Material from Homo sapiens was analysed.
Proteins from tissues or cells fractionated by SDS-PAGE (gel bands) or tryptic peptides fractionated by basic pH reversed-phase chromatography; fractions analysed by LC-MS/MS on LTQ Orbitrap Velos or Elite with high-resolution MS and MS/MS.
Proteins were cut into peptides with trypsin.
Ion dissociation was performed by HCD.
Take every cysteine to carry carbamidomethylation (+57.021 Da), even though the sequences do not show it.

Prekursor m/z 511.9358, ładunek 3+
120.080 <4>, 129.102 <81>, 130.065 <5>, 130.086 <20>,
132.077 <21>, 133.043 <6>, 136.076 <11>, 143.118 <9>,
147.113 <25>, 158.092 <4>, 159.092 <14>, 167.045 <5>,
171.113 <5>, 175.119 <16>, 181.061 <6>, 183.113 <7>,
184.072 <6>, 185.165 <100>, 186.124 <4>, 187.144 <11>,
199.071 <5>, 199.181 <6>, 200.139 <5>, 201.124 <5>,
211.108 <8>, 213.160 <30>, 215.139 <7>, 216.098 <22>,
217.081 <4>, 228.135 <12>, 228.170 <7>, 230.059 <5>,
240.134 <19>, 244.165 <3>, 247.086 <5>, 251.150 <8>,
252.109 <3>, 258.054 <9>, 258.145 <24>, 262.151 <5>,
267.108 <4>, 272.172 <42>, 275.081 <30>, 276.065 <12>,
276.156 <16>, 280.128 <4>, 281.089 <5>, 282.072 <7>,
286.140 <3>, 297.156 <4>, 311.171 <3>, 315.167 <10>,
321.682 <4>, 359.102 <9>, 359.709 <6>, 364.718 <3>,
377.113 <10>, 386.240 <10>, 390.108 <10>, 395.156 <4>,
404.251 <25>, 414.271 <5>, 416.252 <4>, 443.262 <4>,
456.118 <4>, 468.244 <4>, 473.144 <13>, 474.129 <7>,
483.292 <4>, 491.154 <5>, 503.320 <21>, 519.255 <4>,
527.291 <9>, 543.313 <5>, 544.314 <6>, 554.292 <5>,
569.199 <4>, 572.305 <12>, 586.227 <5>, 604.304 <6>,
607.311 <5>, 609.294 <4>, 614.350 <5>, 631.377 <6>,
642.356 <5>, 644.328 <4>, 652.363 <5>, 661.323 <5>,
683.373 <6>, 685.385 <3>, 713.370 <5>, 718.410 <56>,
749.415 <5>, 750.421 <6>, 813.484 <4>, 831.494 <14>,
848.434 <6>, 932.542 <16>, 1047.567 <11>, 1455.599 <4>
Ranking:
1. VLNCDTISQVKEK (0.99)
Modifications: only the fixed ones
Calculated mass: 1532.7868 Da
Precursor error: -0.8 ppm
Protein match: Plexin-B2 (PLXNB2, O15031)
Peak annotations: 185.165 = a2; 129.102 = y1-18; 718.410 = y6; 213.160 = b2; 147.113 = y1; 404.251 = y3; 258.145 = y2-18; 503.320 = y4; 130.086 = y1-17; 932.542 = y8; 276.156 = y2; 831.494 = y7; 1047.567 = y9; 315.167 = int. SQV; 390.108 = int. NCD; 377.113 = int. CDT; 386.240 = y3-18; 359.102 = int. CDT-18; 631.377 = y5; 133.043 = imm(C(cam)); 604.304 = y10^2; 359.709 = y6^2; 614.350 = y5-17; 661.323 = y11^2; 491.154 = int. NCDT; 297.156 = int. SQV-18; 813.484 = y7-18; 416.252 = y7^2; 443.262 = int. SQVK